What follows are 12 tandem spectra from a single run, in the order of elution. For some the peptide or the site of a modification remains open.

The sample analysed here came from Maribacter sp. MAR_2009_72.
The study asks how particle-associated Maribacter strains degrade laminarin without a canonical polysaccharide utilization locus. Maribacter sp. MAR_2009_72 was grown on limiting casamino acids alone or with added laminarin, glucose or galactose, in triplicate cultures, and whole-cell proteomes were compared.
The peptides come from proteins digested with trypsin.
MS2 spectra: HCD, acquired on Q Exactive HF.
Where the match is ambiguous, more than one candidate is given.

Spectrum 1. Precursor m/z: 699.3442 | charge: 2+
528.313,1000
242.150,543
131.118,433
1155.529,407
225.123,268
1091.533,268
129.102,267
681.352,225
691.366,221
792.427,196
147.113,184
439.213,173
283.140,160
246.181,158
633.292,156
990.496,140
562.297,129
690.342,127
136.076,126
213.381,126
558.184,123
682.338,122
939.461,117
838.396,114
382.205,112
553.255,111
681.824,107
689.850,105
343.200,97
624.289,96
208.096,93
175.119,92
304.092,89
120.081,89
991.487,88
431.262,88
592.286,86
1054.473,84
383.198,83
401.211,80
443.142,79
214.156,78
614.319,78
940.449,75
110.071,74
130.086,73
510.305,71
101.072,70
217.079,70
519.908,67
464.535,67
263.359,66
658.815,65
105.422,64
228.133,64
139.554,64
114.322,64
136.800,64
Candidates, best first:
* IQTDM[+15.9949]TYPGQVK picked at isotope +1 99%
Peak labels: 147.113 -> y1, 246.181 -> y2, 431.262 -> y4, 528.313 -> y5, 691.366 -> y6, 792.427 -> y7, 939.461 -> y8, 1054.473 -> y9, 1155.529 -> y10, 242.150 -> b2, 343.200 -> b3, 129.102 -> y1-18, 130.086 -> y1-17, 1091.533 -> y10-64, 633.292 -> y11-18^2, 225.123 -> b2-17, 214.156 -> a2, 689.850 -> parent-18^2, 690.342 -> parent-17^2, 228.133 -> internal QV, 283.140 -> internal PGQ, 101.072 -> immonium Q, 136.076 -> immonium Y

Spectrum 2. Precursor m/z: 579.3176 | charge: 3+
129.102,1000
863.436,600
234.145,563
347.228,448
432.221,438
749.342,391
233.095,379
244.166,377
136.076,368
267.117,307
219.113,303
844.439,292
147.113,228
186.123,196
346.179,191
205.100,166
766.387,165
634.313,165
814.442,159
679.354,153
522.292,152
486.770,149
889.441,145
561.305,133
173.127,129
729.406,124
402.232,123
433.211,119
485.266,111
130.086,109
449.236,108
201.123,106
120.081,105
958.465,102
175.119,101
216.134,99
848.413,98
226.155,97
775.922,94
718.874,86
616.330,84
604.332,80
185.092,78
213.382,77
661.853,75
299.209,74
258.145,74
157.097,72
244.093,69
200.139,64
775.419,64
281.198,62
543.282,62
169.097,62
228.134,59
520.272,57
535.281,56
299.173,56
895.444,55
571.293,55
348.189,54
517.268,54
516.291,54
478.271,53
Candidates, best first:
* GKINALDKYQSEIQK picked at isotope +1 45%
* GKLNALDKYQSEIQK picked at isotope +1 45%
The I/L forms fit the peaks equally well.
Peak labels (top candidate): 147.113 -> y1, 604.332 -> y5, 895.444 -> y7, 661.853 -> y11^2, 718.874 -> y12^2, 775.419 -> y13^2, 186.123 -> b2, 299.209 -> b3, 129.102 -> y1-18, 130.086 -> y1-17, 258.145 -> y2-17, 169.097 -> b2-17, 281.198 -> b3-18, 348.189 -> b7-17^2, 136.076 -> immonium Y, 775.922 -> y13^2+i

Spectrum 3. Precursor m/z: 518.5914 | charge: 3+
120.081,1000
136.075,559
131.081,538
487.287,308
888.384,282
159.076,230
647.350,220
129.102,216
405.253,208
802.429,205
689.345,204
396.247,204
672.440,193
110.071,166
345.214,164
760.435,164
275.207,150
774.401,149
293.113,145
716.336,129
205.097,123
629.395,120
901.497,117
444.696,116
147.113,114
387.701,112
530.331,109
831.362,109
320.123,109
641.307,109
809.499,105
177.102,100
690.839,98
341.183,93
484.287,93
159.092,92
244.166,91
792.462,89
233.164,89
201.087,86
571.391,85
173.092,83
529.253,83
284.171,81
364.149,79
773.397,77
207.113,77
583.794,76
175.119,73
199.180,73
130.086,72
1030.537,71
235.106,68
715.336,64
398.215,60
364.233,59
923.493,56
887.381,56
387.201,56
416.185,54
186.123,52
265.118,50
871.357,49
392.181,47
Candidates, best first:
* SAEAYEVLSDPDKK picked at isotope +2 99%
Peak labels: 147.113 -> y1, 275.207 -> y2, 487.287 -> y4, 689.345 -> y6, 802.429 -> y7, 901.497 -> y8, 1030.537 -> y9, 159.076 -> b2, 129.102 -> y1-18, 130.086 -> y1-17, 131.081 -> a2, 341.183 -> internal PDK, 364.149 -> internal EAY, 392.181 -> internal YEV, 136.075 -> immonium Y

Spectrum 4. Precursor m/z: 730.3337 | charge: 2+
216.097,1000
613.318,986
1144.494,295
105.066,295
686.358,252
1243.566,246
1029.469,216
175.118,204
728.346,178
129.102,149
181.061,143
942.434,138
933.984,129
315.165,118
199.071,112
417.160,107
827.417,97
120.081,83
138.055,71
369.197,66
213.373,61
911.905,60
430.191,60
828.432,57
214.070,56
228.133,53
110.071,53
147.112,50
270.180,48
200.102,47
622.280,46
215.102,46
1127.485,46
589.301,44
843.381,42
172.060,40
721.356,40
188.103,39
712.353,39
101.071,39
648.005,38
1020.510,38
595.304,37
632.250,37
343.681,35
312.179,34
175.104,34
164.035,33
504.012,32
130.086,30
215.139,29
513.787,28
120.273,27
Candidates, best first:
* SQVDSDVDPFGHR picked at isotope +1 99%
Peak labels: 175.118 -> y1, 312.179 -> y2, 369.197 -> y3, 613.318 -> y5, 728.346 -> y6, 827.417 -> y7, 942.434 -> y8, 1029.469 -> y9, 1144.494 -> y10, 1243.566 -> y11, 622.280 -> y11^2, 216.097 -> b2, 315.165 -> b3, 430.191 -> b4, 632.250 -> b6, 199.071 -> b2-17, 188.103 -> a2, 215.102 -> internal VD, 228.133 -> internal QV, 417.160 -> internal VDSD, 101.071 -> immonium Q, 110.071 -> immonium H, 120.081 -> immonium F

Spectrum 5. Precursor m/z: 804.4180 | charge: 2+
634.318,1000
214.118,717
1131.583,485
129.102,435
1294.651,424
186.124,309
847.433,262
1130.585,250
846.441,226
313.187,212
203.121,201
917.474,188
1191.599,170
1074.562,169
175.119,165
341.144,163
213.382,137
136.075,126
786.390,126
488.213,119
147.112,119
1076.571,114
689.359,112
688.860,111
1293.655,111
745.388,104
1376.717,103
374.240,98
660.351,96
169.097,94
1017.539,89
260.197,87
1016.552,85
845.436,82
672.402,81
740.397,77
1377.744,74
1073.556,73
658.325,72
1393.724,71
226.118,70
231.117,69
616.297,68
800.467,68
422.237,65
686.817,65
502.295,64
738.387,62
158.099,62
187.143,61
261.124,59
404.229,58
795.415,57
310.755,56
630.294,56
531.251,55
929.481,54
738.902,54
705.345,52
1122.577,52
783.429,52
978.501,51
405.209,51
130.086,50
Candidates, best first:
* MVGKDFEQGLQNLK picked at isotope +1 99%
Peak labels: 147.112 -> y1, 260.197 -> y2, 374.240 -> y3, 502.295 -> y4, 672.402 -> y6, 800.467 -> y7, 1076.571 -> y9, 1191.599 -> y10, 660.351 -> y11^2, 1376.717 -> y12, 688.860 -> y12^2, 738.387 -> y13^2, 231.117 -> b2, 129.102 -> y1-18, 130.086 -> y1-17, 783.429 -> y7-17, 488.213 -> b9-17^2, 203.121 -> a2, 689.359 -> y12^2+i

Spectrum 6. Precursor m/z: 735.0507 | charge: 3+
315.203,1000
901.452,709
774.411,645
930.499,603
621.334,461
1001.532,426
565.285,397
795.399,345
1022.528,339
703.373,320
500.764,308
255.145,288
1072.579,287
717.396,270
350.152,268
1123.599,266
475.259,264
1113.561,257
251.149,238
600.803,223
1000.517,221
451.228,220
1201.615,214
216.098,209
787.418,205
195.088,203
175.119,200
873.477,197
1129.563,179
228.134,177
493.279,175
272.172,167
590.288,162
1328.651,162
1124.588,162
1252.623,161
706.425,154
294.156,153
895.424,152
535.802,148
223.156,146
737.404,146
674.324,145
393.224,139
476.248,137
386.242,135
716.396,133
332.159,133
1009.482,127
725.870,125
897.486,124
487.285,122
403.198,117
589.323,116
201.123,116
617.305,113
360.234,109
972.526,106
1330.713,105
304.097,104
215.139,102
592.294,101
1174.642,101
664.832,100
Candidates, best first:
* RPFTDGLNVEAAGVALDDRGK picked at isotope +2 99%
Peak labels: 360.234 -> y3, 475.259 -> y4, 590.288 -> y5, 703.373 -> y6, 774.411 -> y7, 873.477 -> y8, 930.499 -> y9, 1001.532 -> y10, 1072.579 -> y11, 1201.615 -> y12, 617.305 -> b5, 674.324 -> b6, 787.418 -> b7, 901.452 -> b8, 451.228 -> b8^2, 1000.517 -> b9, 500.764 -> b9^2, 1129.563 -> b10, 565.285 -> b10^2, 600.803 -> b11^2, 1328.651 -> b13, 664.832 -> b13^2, 592.294 -> b11-17^2, 972.526 -> a9, 228.134 -> internal LN

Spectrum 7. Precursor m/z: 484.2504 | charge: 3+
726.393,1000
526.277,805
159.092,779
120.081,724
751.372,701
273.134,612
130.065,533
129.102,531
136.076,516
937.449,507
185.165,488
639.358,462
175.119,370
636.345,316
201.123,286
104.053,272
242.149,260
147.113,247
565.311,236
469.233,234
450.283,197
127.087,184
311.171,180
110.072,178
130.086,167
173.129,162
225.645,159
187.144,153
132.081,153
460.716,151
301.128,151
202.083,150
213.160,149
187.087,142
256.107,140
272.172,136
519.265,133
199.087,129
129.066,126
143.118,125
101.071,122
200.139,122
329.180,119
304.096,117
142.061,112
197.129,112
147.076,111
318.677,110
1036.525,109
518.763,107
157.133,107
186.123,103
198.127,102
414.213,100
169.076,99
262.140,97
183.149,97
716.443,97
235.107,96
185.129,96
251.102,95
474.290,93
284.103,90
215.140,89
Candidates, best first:
* NWLVWDADFKR picked at isotope +1 99%
Peak labels: 175.119 -> y1, 450.283 -> y3, 225.645 -> y3^2, 565.311 -> y4, 636.345 -> y5, 318.677 -> y5^2, 751.372 -> y6, 937.449 -> y7, 469.233 -> y7^2, 1036.525 -> y8, 518.763 -> y8^2, 301.128 -> b2, 414.213 -> b3, 460.716 -> y7-17^2, 284.103 -> b2-17, 273.134 -> a2, 120.081 -> immonium F, 159.092 -> immonium W, 519.265 -> y8^2+i

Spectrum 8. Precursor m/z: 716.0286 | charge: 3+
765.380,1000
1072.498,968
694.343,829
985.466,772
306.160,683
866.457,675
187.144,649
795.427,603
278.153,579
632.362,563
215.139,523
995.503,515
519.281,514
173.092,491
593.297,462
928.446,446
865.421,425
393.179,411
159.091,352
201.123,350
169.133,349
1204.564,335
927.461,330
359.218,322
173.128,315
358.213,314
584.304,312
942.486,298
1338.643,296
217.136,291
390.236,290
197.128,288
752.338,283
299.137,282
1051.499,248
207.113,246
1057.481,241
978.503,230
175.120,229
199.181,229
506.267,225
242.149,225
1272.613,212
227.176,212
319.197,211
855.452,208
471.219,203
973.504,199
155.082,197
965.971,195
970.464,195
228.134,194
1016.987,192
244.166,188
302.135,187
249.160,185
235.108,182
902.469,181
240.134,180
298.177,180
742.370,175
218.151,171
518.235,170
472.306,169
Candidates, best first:
* ITTAEYKDEVEAYIEATAK picked at isotope +1 99%
Peak labels: 218.151 -> y2, 319.197 -> y3, 390.236 -> y4, 519.281 -> y5, 632.362 -> y6, 795.427 -> y7, 866.457 -> y8, 995.503 -> y9, 1338.643 -> y12, 965.971 -> y17^2, 215.139 -> b2, 1051.499 -> b9, 201.123 -> y2-17, 197.128 -> b2-18, 298.177 -> b3-18, 187.144 -> a2, 302.135 -> internal TAE
Probable co-eluting peptide: ATSGATITGLSLSGYATSIDMK (3+, m/z 715.70): 173.092 -> b2, 278.153 -> y2, 393.179 -> y3, 506.267 -> y4, 593.297 -> y5, 694.343 -> y6, 765.380 -> y7, 928.446 -> y8, 985.466 -> y9, 1072.498 -> y10, 1272.613 -> y12

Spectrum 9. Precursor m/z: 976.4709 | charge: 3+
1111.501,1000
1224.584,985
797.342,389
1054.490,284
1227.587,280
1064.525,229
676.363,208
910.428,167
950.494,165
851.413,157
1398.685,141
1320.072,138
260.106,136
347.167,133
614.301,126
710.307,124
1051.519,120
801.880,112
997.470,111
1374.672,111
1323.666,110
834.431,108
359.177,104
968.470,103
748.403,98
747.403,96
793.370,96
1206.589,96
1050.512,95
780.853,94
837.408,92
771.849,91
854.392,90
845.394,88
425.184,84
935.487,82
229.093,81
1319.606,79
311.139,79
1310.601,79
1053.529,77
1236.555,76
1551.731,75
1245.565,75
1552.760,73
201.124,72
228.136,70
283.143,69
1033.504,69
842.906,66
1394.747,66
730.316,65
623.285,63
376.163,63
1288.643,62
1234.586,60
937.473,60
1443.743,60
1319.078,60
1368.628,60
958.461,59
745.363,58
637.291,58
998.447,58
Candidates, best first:
* MQVVHNQLNYFNNVLGGSISSFEGDR picked at isotope +2 99%
Peak labels: 347.167 -> y3, 623.285 -> y5, 710.307 -> y6, 797.342 -> y7, 910.428 -> y8, 997.470 -> y9, 1054.490 -> y10, 1111.501 -> y11, 1224.584 -> y12, 1323.666 -> y13, 1551.731 -> y15, 1234.586 -> y22^2, 260.106 -> b2, 359.177 -> b3, 837.408 -> b7, 950.494 -> b8, 1064.525 -> b9, 1227.587 -> b10, 614.301 -> b10^2, 1374.672 -> b11, 801.880 -> b13^2, 851.413 -> b14^2, 1206.589 -> y12-18, 793.370 -> b13-17^2, 842.906 -> b14-17^2, 201.124 -> internal SI, 228.136 -> internal QV, 229.093 -> internal NN, 283.143 -> internal YF-28, 311.139 -> internal YF, 376.163 -> internal FNN, 425.184 -> internal NYF

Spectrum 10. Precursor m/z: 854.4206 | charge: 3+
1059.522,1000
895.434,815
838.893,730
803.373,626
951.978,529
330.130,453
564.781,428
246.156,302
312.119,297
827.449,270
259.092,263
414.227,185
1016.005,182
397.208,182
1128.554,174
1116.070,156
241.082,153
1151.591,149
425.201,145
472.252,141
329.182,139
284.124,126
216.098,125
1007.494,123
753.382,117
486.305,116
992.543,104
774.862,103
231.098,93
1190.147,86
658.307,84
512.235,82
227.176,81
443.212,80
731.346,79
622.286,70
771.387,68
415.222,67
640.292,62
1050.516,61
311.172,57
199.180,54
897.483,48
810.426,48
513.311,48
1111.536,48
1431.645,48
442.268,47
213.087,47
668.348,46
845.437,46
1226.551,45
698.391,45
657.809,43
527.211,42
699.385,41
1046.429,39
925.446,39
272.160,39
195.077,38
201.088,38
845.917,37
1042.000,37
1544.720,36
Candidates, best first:
* EEAISQLLAGSFADWDAAGRPEAR picked at isotope +1 99%
Peak labels: 246.156 -> y2, 472.252 -> y4, 827.449 -> y8, 414.227 -> y8^2, 1128.554 -> y10, 564.781 -> y10^2, 657.809 -> y12^2, 731.346 -> y13^2, 774.862 -> y14^2, 803.373 -> y15^2, 838.893 -> y16^2, 895.434 -> y17^2, 951.978 -> y18^2, 1016.005 -> y19^2, 1059.522 -> y20^2, 1116.070 -> y21^2, 1151.591 -> y22^2, 259.092 -> b2, 330.130 -> b3, 443.212 -> b4, 658.307 -> b6, 771.387 -> b7, 668.348 -> y6-17, 810.426 -> y8-17, 925.446 -> y9-17, 1111.536 -> y10-17, 1226.551 -> y11-17, 1007.494 -> y19-17^2, 1050.516 -> y20-18^2, 241.082 -> b2-18, 312.119 -> b3-18, 425.201 -> b4-18, 512.235 -> b5-18, 640.292 -> b6-18, 753.382 -> b7-18, 231.098 -> a2, 415.222 -> a4, 199.180 -> internal LL-28, 201.088 -> internal EA, 216.098 -> internal SQ, 227.176 -> internal LL, 272.160 -> internal AIS, 311.172 -> internal ISQ-18, 329.182 -> internal ISQ, 442.268 -> internal ISQL

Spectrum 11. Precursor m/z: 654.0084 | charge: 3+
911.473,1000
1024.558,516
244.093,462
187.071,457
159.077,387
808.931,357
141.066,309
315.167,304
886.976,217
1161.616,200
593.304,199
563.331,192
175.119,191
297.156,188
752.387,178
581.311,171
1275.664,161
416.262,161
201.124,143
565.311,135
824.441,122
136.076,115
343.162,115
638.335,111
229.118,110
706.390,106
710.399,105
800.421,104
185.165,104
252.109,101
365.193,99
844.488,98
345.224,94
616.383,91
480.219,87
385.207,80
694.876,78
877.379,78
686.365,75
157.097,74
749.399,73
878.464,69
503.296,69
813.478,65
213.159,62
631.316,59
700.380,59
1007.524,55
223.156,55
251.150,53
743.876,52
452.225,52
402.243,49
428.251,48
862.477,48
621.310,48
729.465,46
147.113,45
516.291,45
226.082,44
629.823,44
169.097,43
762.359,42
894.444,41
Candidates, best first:
* GEGVLDINHISNFFAGIR picked at isotope +1 99%
Peak labels: 175.119 -> y1, 345.224 -> y3, 416.262 -> y4, 563.331 -> y5, 710.399 -> y6, 824.441 -> y7, 911.473 -> y8, 1024.558 -> y9, 1161.616 -> y10, 581.311 -> y10^2, 1275.664 -> y11, 638.335 -> y11^2, 694.876 -> y12^2, 752.387 -> y13^2, 808.931 -> y14^2, 886.976 -> y16^2, 187.071 -> b2, 244.093 -> b3, 343.162 -> b4, 894.444 -> y8-17, 1007.524 -> y9-17, 629.823 -> y11-17^2, 686.365 -> y12-17^2, 743.876 -> y13-17^2, 800.421 -> y14-17^2, 878.464 -> y16-17^2, 226.082 -> b3-18, 159.077 -> a2, 315.167 -> a4, 157.097 -> internal GV, 185.165 -> internal VL-28, 201.124 -> internal IS, 213.159 -> internal VL, 223.156 -> internal HI-28, 229.118 -> internal LD, 251.150 -> internal HI, 252.109 -> internal NH, 365.193 -> internal INH, 385.207 -> internal GVLD, 452.225 -> internal NHIS, 480.219 -> internal DINH

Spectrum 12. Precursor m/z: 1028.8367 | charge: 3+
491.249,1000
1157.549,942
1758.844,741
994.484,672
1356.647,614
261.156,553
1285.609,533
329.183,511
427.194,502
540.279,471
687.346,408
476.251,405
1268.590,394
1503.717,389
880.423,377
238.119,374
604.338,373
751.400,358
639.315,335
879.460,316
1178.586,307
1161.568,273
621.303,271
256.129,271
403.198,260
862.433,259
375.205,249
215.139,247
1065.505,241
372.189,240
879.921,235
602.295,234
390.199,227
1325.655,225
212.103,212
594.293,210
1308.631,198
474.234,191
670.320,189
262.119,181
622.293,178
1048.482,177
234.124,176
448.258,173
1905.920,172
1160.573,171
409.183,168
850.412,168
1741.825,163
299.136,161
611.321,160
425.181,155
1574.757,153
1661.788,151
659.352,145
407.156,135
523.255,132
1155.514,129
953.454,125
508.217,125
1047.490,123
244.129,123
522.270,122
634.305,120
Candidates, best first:
* TLNFYPNSQIFPSAFAQYDQFLTENK picked at isotope +1 99%
Peak labels: 261.156 -> y2, 390.199 -> y3, 491.249 -> y4, 751.400 -> y6, 879.460 -> y7, 994.484 -> y8, 1157.549 -> y9, 1285.609 -> y10, 1356.647 -> y11, 1503.717 -> y12, 1574.757 -> y13, 1661.788 -> y14, 1758.844 -> y15, 879.921 -> y15^2, 1905.920 -> y16, 953.454 -> y16^2, 215.139 -> b2, 329.183 -> b3, 476.251 -> b4, 639.315 -> b5, 850.412 -> b7, 1065.505 -> b9, 1178.586 -> b10, 1325.655 -> b11, 244.129 -> y2-17, 372.189 -> y3-18, 862.433 -> y7-17, 1268.590 -> y10-17, 634.305 -> y10-18^2, 1741.825 -> y15-17, 621.303 -> b5-18, 622.293 -> b5-17, 1047.490 -> b9-18, 1048.482 -> b9-17, 1160.573 -> b10-18, 1161.568 -> b10-17, 1308.631 -> b11-17, 448.258 -> a4, 611.321 -> a5, 212.103 -> internal PN, 234.124 -> internal NF-28, 238.119 -> internal PSA-18, 256.129 -> internal PSA, 262.119 -> internal NF, 299.136 -> internal PNS, 375.205 -> internal LNF, 403.198 -> internal FPSA, 407.156 -> internal QYD, 425.181 -> internal NFY, 427.194 -> internal PNSQ, 474.234 -> internal PSAFA, 540.279 -> internal PNSQI, 602.295 -> internal PSAFAQ, 687.346 -> internal PNSQIF, 880.423 -> y15^2+i